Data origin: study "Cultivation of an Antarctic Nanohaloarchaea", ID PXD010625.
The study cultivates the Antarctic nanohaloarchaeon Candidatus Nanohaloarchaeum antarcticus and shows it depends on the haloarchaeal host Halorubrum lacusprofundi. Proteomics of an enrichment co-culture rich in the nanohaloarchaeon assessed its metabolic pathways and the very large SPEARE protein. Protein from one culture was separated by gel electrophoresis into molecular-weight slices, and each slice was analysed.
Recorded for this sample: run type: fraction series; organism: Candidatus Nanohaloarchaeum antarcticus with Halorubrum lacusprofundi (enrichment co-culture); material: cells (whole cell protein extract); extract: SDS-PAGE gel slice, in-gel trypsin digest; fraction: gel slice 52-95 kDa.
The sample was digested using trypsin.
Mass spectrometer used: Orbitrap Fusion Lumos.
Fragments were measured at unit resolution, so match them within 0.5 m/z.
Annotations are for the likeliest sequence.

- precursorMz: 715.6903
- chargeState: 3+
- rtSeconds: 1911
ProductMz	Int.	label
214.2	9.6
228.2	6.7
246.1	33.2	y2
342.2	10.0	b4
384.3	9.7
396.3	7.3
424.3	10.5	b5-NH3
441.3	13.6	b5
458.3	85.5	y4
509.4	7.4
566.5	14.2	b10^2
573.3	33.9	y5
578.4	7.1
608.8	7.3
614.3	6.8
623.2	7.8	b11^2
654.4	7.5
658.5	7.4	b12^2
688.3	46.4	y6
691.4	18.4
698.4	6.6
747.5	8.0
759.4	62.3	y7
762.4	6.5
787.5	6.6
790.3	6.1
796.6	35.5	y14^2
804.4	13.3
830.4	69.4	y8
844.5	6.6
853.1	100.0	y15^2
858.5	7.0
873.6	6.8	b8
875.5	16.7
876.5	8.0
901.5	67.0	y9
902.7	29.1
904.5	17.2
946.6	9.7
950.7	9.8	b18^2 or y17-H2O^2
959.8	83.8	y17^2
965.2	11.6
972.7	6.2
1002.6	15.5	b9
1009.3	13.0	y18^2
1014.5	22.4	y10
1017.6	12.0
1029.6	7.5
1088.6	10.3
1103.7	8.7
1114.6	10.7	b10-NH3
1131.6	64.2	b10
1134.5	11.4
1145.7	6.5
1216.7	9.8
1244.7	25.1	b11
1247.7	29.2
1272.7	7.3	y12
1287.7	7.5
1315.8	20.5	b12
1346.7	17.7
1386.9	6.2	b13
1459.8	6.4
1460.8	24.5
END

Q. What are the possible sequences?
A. GAVNVLYREELAAADDPDAR, 99%

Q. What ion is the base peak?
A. m/z 853.1 is identified as y15^2, representing the last 15 residues (LYREELAAADDPDAR), charge 2+.